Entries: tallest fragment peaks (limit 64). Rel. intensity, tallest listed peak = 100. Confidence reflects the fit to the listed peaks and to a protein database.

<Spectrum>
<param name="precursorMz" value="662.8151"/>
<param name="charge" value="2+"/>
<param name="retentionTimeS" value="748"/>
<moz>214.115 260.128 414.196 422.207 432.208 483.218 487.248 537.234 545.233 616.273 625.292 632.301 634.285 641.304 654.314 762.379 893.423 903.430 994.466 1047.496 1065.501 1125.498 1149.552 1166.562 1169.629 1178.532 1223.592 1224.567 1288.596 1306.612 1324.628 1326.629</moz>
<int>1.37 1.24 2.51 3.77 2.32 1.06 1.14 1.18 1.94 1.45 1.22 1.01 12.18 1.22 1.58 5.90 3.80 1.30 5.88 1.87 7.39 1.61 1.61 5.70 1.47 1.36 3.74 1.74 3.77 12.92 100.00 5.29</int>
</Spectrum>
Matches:
1. TGTATMKPDGSMK, high, 99%
Molecular formula: C53H93N15O20S2
Theoretical neutral mass: 1323.6163 Da
Precursor error: -0.5 ppm
Share of listed intensity explained: 82%
Cleavages seen: 11 of 12
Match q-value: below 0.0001
Taxon: Flavobacterium johnsoniae
Order not shown by the fragments: G10-S11
Peak labels: 1324.628 = parent; 634.285 = y6; 1065.501 = y10; 762.379 = y7; 994.466 = y9; 1166.562 = y11; 893.423 = y8; 422.207 = y4; 1223.592 = y12; 414.196 = b5-H2O; 432.208 = b5; 545.233 = b6-H2O; 1047.496 = b11; 654.314 = parent-NH3(2+); 616.273 = y6-H2O; 1178.532 = b12; 903.430 = b9; 260.128 = b3; 537.234 = y5

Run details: The sample under study is from Flavobacterium johnsoniae. Protein digestion was performed with trypsin. Measurements were performed with timsTOF Pro as the instrument.